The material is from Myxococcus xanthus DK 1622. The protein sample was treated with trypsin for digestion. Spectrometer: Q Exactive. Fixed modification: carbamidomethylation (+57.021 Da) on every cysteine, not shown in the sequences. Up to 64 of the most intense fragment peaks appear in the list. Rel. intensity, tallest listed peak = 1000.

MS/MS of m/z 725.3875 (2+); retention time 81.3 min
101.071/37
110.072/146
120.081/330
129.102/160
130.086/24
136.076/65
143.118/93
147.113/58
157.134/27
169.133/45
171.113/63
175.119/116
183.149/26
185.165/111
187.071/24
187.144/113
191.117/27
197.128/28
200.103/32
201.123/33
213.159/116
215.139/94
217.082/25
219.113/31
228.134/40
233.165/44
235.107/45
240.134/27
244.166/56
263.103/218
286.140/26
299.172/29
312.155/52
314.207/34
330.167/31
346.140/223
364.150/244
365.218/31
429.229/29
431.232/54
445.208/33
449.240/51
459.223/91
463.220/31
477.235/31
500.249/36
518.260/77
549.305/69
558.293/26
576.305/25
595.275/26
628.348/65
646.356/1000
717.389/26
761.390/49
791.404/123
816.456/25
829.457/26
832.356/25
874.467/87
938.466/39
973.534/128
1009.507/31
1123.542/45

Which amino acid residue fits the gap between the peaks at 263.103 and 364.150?
The spacing comes out at 101.047. That corresponds to threonine (T), residue mass 101.048.

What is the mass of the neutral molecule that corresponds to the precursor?
The m/z less the proton mass (1.00728), all multiplied by 2, is 1448.760 Da.

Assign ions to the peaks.
- y1 +K, 147.11
- y3 +FA, 365.22
- y5 +PS, 549.31
- y6 +P, 646.36
- y7 +D, 761.39
- y8 +L, 874.47
- y9 +V, 973.53
- b2 +FD, 263.10
- b3 +T, 364.15
- b4 +I, 477.24
- b5 +V, 576.31
- y1-H2O, 129.10
- y1-NH3, 130.09
- y2-NH3, 201.12
- y6-H2O, 628.35
- y8-NH3++, 429.23
- b3-H2O, 346.14
- b4-H2O, 459.22
- b5-H2O, 558.29
- a2, 235.11
- a4, 449.24
- int. IV-CO, 185.17
- int. TI-CO, 187.14
- int. FA-CO, 191.12
- int. TI-H2O, 197.13
- int. IV, 213.16
- int. TI, 215.14
- int. DT, 217.08
- int. FA, 219.11
- int. DTI-H2O, 312.16
- int. TIV, 314.21
- int. DTI, 330.17
- int. PPSFA, 500.25
- imm F, 120.08

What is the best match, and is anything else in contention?
* FDTIVLDPPSFAK	0.99

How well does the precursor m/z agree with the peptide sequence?
That is an error of +3.7 ppm, since the calculated m/z is 725.3848.